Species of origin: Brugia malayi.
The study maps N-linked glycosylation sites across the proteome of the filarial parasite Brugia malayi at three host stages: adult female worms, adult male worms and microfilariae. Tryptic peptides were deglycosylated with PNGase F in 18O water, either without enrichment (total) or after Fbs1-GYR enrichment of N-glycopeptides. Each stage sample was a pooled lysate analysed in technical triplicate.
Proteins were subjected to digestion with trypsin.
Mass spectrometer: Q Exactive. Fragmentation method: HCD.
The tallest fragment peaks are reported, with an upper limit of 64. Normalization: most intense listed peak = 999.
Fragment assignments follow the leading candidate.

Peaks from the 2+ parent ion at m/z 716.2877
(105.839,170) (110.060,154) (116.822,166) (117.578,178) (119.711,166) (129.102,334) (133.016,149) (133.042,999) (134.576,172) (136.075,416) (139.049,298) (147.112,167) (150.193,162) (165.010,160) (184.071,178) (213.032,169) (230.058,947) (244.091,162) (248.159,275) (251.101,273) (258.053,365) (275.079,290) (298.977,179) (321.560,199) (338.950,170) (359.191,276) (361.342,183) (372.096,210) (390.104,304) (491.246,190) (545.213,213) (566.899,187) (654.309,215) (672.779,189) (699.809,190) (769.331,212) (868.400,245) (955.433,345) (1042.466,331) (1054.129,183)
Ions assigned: 129.102 [y1-H2O], 133.042 [a1], 136.075 [immonium Y], 147.112 [y1], 244.091 [int NE], 248.159 [y2], 258.053 [b2-NH3], 275.079 [b2], 359.191 [y3-H2O], 372.096 [b3-H2O], 390.104 [b3], 491.246 [y4], 654.309 [y5], 769.331 [y6], 868.400 [y7], 955.433 [y8], 1042.466 [y9]
Peptide candidates:
  C(+57.02)NDSSVDYNETK (prob. 99%)
Theoretical neutral mass: 1430.5620 Da | Precursor error: -0.8 ppm | Matched intensity: 51% | Bonds covered: 9 of 11 | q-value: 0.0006 | Protein: Calcium-transporting ATPase (bma-sca-1, A0A0I9R347) | Position in protein: 425-436 | Organism: Brugia malayi | Precursor neutral mass: 1430.561 Da | Order not shown by the fragments: C1-N2, N9-E10